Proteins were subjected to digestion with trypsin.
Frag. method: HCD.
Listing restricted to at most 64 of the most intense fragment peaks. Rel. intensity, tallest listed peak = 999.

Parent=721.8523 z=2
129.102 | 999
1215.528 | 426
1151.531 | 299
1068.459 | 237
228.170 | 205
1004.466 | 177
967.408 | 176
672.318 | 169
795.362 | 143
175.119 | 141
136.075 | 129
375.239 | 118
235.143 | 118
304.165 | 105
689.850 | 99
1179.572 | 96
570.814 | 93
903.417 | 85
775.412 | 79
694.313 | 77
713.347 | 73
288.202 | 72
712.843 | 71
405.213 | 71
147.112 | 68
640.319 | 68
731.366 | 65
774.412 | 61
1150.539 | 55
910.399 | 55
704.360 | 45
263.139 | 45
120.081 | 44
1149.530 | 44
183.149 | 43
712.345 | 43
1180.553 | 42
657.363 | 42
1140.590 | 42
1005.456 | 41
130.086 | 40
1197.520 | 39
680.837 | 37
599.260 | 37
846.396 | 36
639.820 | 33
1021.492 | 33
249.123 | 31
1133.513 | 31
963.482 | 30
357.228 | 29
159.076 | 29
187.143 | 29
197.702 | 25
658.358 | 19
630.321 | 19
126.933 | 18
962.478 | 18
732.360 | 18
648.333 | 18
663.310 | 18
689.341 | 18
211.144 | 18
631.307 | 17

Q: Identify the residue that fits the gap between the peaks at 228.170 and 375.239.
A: The spacing of 147.069 matches phenylalanine (F), whose residue mass is 147.068.

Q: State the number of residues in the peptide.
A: 13 residues.

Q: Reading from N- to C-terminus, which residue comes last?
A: Arginine, written R.

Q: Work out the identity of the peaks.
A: y1 +R at 175.119; y6 at 694.313; y7 +T at 795.362; y8 +D at 910.399; y9 +G at 967.408; y10 +T at 1068.459; y11 +F at 1215.528; y12^2 +K at 672.318; b2 +VK at 228.170; b3 +F at 375.239; b6 +TGD at 648.333; y8-64 at 846.396; y9-64 at 903.417; y10-64 at 1004.466; y11-64 at 1151.531; y11-18 at 1197.520; y11-18^2 at 599.260; y12-64^2 at 640.319; y12-18^2 at 663.310; b2-17 at 211.144; b3-18 at 357.228; b6-18 at 630.321; b6-17 at 631.307; b7-18 at 731.366; b7-17 at 732.360; prec-64^2 at 689.850; prec-18^2 at 712.843; prec-17^2 at 713.347; F immonium at 120.081

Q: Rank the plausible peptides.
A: VKFTGDTGSLM(ox)DR
ID confidence: 99%

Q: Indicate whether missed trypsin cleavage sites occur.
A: Yes, 1; the enzyme did not cut after K2.

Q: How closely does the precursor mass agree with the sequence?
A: Taking 721.8508 as the calculated m/z, the error equals +2.0 ppm.